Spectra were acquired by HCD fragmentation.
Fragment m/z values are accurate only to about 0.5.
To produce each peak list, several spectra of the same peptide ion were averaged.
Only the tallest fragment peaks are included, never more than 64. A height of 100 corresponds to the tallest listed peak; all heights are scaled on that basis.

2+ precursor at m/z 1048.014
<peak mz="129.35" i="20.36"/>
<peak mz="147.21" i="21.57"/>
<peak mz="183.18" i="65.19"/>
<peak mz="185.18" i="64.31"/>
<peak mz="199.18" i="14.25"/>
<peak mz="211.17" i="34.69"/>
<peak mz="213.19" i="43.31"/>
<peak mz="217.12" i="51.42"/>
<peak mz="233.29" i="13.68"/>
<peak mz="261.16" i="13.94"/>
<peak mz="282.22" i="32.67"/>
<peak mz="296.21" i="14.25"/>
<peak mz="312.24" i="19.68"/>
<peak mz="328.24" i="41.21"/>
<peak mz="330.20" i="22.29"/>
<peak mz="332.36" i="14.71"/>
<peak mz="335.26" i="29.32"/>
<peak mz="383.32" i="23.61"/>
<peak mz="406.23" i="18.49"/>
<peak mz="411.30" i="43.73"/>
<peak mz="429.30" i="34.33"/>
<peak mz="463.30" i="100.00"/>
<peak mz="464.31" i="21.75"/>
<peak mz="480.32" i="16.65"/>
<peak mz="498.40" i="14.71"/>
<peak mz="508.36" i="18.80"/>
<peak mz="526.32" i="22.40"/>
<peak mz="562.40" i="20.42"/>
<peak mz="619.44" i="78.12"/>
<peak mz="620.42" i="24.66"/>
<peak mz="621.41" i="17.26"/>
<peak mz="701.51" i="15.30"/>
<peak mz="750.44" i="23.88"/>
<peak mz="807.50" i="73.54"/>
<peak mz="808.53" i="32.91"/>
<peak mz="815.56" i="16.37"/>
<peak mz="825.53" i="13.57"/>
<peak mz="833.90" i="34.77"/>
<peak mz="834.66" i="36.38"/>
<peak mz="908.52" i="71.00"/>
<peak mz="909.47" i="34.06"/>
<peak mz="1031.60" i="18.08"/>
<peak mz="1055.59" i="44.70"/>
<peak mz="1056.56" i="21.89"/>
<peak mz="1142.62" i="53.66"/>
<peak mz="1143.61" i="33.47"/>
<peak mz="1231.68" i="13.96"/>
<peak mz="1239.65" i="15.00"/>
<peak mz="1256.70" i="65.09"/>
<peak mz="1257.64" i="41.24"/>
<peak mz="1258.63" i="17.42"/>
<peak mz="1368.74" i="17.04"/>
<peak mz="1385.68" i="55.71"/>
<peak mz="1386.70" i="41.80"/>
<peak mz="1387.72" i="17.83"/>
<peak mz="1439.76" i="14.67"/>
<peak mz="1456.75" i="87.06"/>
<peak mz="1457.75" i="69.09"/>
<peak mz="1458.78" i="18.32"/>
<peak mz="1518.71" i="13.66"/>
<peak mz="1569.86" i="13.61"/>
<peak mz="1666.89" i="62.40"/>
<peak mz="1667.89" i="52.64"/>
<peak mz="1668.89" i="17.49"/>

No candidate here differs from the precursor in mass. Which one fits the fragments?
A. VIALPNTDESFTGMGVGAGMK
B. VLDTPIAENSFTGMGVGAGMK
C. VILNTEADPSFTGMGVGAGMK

B = VLDTPIAENSFTGMGVGAGMK. A count of matched b and y ions gives 13 for A, 21 for B and 14 for C.

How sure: high, 99%
What each peak is: 147.21 y(1); 185.18 a(2); 213.19 b(2); 261.16 y(2)-NH3; 328.24 b(3); 335.26 y(3); 406.23 y(4); 411.30 b(4)-H2O; 429.30 b(4); 463.30 y(5); 464.31 y(5) isotope; 498.40 a(5); 508.36 b(5)-H2O; 526.32 b(5); 562.40 y(6); 619.44 y(7); 620.42 y(7) isotope; 750.44 y(8); 807.50 y(9); 808.53 y(9) isotope; 833.90 y(17)++; 908.52 y(10); 909.47 y(10) isotope; 1055.59 y(11); 1056.56 y(11) isotope; 1142.62 y(12); 1143.61 y(12) isotope; 1239.65 y(13)-NH3; 1256.70 y(13); 1257.64 y(13) isotope; 1368.74 y(14)-NH3; 1385.68 y(14); 1386.70 y(14) isotope; 1439.76 y(15)-NH3; 1456.75 y(15); 1457.75 y(15) isotope; 1569.86 y(16); 1666.89 y(17); 1667.89 y(17) isotope